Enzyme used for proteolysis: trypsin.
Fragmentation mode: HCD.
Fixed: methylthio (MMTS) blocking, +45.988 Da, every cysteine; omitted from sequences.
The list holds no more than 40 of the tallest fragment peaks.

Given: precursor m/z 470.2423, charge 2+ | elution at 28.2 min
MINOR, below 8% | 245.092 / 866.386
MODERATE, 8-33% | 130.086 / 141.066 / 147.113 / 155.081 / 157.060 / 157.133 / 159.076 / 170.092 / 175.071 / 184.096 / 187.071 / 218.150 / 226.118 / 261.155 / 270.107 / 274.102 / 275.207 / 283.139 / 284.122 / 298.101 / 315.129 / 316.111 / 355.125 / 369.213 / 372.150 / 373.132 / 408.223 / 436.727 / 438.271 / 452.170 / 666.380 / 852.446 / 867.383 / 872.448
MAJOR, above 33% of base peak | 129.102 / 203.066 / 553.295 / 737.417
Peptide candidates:
1) SDAIDYKK [0.99]
Molecular formula: C41H66N10O15; Monoisotopic mass: 938.4709 Da; Precursor mass error: -0.9 ppm; Intensity explained: 52%; Bonds covered: 7 of 7; Precursor neutral mass: 938.470 Da; Peptide ends: one end was not made by the enzyme; Order not fixed by the main ion series: none
Identified fragments: [(129.102, "y(1)-H2O"), (130.086, "y(1)-NH3"), (147.113, "y(1)"), (175.071, "a(2)"), (203.066, "b(2)"), (274.102, "b(3)"), (275.207, "y(2)"), (369.213, "y(6)^2"), (438.271, "y(3)"), (553.295, "y(4)"), (666.380, "y(5)"), (737.417, "y(6)"), (852.446, "y(7)")]